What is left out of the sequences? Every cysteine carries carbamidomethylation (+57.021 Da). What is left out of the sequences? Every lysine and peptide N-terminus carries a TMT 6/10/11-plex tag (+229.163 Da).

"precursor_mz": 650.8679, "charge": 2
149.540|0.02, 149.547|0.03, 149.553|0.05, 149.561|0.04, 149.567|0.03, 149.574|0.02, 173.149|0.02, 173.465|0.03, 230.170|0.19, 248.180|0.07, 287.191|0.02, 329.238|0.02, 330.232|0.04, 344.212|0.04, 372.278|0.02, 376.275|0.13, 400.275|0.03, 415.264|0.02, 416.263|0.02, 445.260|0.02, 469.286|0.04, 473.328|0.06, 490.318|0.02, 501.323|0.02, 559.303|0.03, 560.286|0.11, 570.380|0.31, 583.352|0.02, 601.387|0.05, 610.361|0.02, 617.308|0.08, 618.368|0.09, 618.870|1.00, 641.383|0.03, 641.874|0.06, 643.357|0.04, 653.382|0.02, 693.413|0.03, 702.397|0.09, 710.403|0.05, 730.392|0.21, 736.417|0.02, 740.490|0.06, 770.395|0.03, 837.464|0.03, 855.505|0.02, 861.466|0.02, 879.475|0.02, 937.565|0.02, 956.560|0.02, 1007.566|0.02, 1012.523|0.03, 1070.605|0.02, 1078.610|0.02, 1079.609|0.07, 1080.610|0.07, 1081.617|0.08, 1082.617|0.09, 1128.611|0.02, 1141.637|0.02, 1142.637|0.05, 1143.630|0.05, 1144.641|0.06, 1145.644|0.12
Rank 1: GLTM[Oxidation]YNK
Chance of being right: 0.90
Other possibilities: none
PTMs: oxidation on M4
Chemical formula: C52[13C]8H99N11[15N]2O16S
Mass error: -3.8 ppm
Matched intensity: 38%
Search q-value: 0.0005
Measured neutral mass: 1299.721 Da
Peak labels: cleaved tag (230.17); b1 (287.19); a2 (372.28); y1 (376.28); b2 (400.28); a3 (473.33); y2 (490.32); b3 (501.32); precursor-64^2+ (618.87); y3 (653.38); y4-64 (736.42); y5-64 (837.46); b6-64 (861.47)
Probably mixed in: NTDGLPPK, 2+, precursor 650.38. Ions: b2 (445.26); b3 (560.29); y3 (570.38); b4 (617.31); b5 (730.39); y5 (740.49); y7 (956.56)

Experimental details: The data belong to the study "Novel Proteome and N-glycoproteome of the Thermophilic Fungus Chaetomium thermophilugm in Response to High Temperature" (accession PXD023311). Sample organism: Thermochaetoides thermophila. Conditions of this sample: strain: CGMCC 3.17990; material: mycelium; medium: CCM medium; time: 3 days growth; temperature: 30, 50 and 55 °C mixed in one TMT set; fraction: 18. Digestion protease: trypsin. Spectra were acquired by HCD fragmentation; the instrument was Q Exactive Plus.